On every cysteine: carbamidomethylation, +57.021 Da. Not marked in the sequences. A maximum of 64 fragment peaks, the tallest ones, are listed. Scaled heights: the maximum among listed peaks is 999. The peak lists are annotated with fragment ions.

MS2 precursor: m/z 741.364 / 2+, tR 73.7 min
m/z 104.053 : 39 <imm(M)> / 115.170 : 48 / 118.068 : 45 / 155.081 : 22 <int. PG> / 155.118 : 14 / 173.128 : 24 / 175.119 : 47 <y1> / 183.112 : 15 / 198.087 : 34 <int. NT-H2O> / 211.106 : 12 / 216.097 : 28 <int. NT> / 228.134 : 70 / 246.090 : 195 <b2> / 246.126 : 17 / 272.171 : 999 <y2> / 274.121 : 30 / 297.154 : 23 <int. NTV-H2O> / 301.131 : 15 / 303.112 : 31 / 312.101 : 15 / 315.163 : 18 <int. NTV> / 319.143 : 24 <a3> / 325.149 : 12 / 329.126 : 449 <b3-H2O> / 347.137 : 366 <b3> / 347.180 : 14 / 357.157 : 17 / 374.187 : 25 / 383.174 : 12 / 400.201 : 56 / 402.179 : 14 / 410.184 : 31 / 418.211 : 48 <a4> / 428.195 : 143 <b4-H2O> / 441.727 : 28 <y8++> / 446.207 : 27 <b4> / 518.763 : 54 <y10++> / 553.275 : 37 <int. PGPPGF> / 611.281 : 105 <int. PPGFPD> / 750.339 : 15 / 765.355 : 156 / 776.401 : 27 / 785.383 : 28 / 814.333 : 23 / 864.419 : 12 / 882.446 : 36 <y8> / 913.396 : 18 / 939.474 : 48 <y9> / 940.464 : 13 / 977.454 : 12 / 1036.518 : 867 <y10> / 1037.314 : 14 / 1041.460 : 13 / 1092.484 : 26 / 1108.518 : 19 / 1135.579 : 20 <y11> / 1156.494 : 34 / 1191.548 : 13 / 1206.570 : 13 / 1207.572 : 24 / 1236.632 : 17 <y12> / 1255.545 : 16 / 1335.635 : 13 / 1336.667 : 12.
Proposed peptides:
1) MNTVPGPPGFPDPR (firm, 99%)
Matched intensity: 78%; Precursor neutral mass: 1480.713 Da

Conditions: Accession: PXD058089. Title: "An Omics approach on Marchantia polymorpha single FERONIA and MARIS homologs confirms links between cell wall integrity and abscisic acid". Organism: Marchantia polymorpha. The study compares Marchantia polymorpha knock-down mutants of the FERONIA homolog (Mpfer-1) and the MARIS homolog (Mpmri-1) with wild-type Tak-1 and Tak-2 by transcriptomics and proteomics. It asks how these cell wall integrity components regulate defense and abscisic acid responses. Sample details: run type: fraction series; material: thallus with rhizoids; pooled conditions: Tak-1, Tak-2, Mpfer-1, Mpmri-1; extract: strong cation exchange fractionation; fraction: SCX fraction 5. Enzyme: trypsin. Mass spectrometer: Q Exactive Plus. Fragmentation method: HCD.